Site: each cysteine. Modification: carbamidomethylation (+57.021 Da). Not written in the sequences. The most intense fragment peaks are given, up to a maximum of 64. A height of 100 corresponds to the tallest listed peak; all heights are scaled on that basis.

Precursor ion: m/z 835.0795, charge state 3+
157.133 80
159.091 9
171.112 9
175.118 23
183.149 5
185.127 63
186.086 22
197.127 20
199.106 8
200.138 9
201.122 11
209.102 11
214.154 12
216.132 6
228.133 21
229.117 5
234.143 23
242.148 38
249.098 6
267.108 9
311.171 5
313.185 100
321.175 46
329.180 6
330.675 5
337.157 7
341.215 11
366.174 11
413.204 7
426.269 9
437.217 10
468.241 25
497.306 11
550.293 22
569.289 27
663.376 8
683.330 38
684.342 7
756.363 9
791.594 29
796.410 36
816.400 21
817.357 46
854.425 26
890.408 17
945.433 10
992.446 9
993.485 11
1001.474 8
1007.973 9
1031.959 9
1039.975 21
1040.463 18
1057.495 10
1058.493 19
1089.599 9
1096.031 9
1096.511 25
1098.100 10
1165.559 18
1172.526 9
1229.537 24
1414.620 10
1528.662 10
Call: ALQLAVEHLNGQGDGGM(+15.99)LNTFSSK
Estimated confidence: 99%
Molecular formula: C106H171N31O37S
Precursor error: -0.2 ppm
Precursor neutral mass: 2502.217 Da
Assignments: 157.133 = a(2); 171.112 = int AV; 185.127 = b(2); 186.086 = int GQ; 200.138 = int LN-CO; 201.122 = int VE-CO; 214.154 = int LQ-CO; 216.132 = y(2)-H2O; 228.133 = int LN; 229.117 = int VE; 234.143 = y(2); 242.148 = int LQ; 249.098 = int EH-H2O; 267.108 = int EH; 311.171 = int LNT-H2O; 313.185 = b(3); 321.175 = y(3); 329.180 = int LNT; 366.174 = int VEH; 426.269 = b(4); 468.241 = y(4); 497.306 = b(5); 569.289 = y(5); 683.330 = y(6); 796.410 = y(7); 945.433 = y(18)-H2O^2; 1040.463 = y(10)-NH3; 1057.495 = y(10); 1089.599 = b(10); 1096.031 = y(21)^2; 1172.526 = y(11); 1229.537 = y(12); 1414.620 = y(14); 1528.662 = y(15)

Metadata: Enzyme: trypsin. MS used: Q Exactive.